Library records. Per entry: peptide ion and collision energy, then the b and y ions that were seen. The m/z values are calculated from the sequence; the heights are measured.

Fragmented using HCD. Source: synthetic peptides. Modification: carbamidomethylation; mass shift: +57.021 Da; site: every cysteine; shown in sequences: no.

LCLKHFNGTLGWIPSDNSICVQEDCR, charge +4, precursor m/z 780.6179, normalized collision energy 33
175.119  0.205 [y1]
274.122  0.251 [b2]
335.150  0.676 [y2]
450.177  0.127 [y3]
579.219  0.212 [y4]
621.327  0.129 [b11^2]
707.278  0.510 [y5]
714.366  0.206 [b12^2]
770.908  0.121 [b13^2]
806.346  0.402 [y6]
966.377  1.000 [y7]
1021.002  0.092 [b18^2]
1071.540  0.084 [b9]
1079.461  0.202 [y8]
1184.625  0.104 [b10]
1241.646  0.120 [b11]
1427.725  0.084 [b12]
1540.809  0.124 [b13]

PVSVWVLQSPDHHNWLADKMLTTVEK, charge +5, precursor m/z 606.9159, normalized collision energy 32
147.113  0.444 [y1]
197.128  0.413 [b2]
276.155  0.268 [y2]
284.160  0.377 [b3]
375.224  0.101 [y3]
383.229  0.565 [b4]
475.273  0.156 [y8^2]
476.271  0.197 [y4]
532.786  0.084 [y9^2]
562.628  0.063 [y14^3]
568.305  0.177 [y10^2]
569.308  1.000 [b5]
577.319  0.349 [y5]
608.314  0.415 [y15^3]
624.847  0.129 [y11^2]
646.656  0.077 [y16^3]
668.377  0.854 [b6]
679.007  0.405 [y17^3]
690.403  0.324 [y6]
708.018  0.654 [y18^3]
717.887  0.077 [y12^2]
737.376  0.033 [b19^3]
750.704  0.129 [y19^3]
774.908  0.124 [y13^2]
781.461  0.069 [b7]
788.399  0.226 [y20^3]
821.444  0.355 [y7]
843.438  0.144 [y14^2]
911.967  0.106 [y15^2]
949.539  0.106 [y8]
969.481  0.055 [y16^2]
1018.007  0.152 [y17^2]
1061.523  0.111 [y18^2]
1064.566  0.123 [y9]
1135.603  0.193 [y10]

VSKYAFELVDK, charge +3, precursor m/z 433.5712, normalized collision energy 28
147.113  0.245 [y1]
187.108  0.101 [b2]
237.650  0.072 [y4^2]
262.140  0.732 [y2]
275.155  0.007 [b5^2]
315.203  0.026 [b3]
348.689  0.011 [b6^2]
361.208  0.475 [y3]
375.705  0.034 [y6^2]
413.211  0.038 [b7^2]
474.292  0.690 [y4]
478.266  0.040 [b4]
549.303  0.145 [b5]
556.803  0.282 [y9^2]
600.319  1.000 [y10^2]
603.335  0.471 [y5]
696.372  0.115 [b6]
750.403  0.304 [y6]
821.440  0.475 [y7]
825.414  0.131 [b7]
938.498  0.059 [b8]
984.504  0.896 [y8]

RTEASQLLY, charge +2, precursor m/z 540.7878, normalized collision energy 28
182.081  0.646 [y1]
273.138  0.020 [b5^2]
295.165  0.347 [y2]
337.167  0.103 [b6^2]
387.199  0.027 [b3]
393.709  0.100 [b7^2]
408.249  0.008 [y3]
458.236  0.077 [b4]
545.268  0.085 [b5]
673.326  0.929 [b6]
786.410  1.000 [b7]
899.495  0.173 [b8]